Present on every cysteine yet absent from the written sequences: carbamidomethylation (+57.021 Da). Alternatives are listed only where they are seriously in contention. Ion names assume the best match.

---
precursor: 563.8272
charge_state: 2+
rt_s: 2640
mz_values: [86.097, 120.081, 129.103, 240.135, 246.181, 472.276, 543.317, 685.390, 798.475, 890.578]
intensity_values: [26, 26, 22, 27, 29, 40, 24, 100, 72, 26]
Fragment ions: 246.181 is y(2) +VK | 472.276 is y(4) +PE | 543.317 is y(5) +A | 685.390 is y(7) +AA | 798.475 is y(8) +L | 240.135 is b(3)-18 | 129.103 is a(2) | 86.097 is immonium L/I
Top hit: VGTALAAAPEVK
Certainty: high
Next best: none found
Modified residues: none | Calculated monoisotopic mass: 1125.6394 Da | Precursor error: +0.4 ppm | Order not shown by the fragments: V1-A4, P9-E10, V11-K12

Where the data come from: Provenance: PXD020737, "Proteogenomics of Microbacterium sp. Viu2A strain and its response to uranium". Sample from Microbacterium sp. Sample conditions: strain: Viu2A. Protease used: trypsin. Tandem mass spectra were obtained on Q Exactive HF.